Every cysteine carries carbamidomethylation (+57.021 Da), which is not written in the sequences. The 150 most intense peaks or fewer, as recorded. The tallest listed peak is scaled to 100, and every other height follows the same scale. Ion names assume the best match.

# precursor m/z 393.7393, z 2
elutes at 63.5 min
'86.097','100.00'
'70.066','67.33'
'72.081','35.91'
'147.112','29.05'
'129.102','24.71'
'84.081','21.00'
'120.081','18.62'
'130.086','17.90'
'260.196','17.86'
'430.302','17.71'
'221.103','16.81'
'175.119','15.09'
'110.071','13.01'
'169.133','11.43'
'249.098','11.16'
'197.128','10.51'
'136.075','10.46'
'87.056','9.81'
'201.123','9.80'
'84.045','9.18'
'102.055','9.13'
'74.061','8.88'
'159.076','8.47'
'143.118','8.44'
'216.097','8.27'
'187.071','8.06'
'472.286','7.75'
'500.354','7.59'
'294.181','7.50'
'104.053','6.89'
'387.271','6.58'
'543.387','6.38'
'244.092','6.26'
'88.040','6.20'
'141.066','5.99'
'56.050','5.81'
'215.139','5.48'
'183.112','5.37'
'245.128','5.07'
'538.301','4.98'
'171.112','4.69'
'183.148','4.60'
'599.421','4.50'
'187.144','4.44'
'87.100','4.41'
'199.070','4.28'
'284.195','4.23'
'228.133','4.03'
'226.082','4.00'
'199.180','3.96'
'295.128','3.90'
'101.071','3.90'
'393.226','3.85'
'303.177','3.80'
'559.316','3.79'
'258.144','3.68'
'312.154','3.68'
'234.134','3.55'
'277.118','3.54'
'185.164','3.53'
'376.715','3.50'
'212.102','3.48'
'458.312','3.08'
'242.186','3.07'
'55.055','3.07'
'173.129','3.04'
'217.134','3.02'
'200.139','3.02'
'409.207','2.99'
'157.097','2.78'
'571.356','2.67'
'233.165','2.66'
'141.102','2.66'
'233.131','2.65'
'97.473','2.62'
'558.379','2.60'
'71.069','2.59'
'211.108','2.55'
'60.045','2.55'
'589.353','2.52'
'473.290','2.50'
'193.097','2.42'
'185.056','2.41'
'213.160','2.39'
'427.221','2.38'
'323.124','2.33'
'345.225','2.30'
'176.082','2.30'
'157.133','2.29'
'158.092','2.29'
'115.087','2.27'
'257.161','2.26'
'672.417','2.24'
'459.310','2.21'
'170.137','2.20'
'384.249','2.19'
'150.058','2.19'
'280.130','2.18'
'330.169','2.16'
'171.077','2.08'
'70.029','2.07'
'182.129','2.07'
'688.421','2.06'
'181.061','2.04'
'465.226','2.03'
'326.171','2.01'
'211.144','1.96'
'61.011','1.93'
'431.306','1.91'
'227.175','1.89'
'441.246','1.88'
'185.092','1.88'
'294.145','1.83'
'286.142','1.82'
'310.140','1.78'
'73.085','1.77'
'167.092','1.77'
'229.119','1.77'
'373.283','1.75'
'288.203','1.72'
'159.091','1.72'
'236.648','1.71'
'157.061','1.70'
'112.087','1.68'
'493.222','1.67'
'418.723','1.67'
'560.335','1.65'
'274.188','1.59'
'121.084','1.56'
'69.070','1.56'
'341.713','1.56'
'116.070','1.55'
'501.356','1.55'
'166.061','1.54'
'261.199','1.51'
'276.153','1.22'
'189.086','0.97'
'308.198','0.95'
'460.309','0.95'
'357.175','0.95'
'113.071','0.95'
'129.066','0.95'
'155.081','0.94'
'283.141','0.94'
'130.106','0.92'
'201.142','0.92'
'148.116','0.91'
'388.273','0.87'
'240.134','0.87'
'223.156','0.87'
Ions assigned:
84.045,Imm-E-18
84.081,Imm-K-17
86.097,Imm-L/I
87.056,a1
87.100,Imm-L/I 13C
102.055,Imm-E
129.102,y1-18
130.086,y1-17
130.106,y1-18 13C
147.112,y1
148.116,y1 13C
216.097,a2
226.082,b2-18
242.186,y2-18
244.092,b2
260.196,y2
261.199,y2 13C
284.195,int(IGI)
357.175,b3
373.283,y3
430.302,y4
431.306,y4 13C
543.387,y5
Best hit: NEIGILK, very high, 98%
Mods: none; Error: -0.8 ppm; Backbone bonds with an ion: 5 of 6; From protein: CaM kinase-like vesicle-associated protein (Camkv, Q3UHL1); Organism: Mus musculus; Neutral mass: 785.464 Da

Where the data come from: The specimen is from Mus musculus. Sample details: genotype: wild type. Enzymatic digestion was performed using trypsin. Measured on Q Exactive Plus (HCD).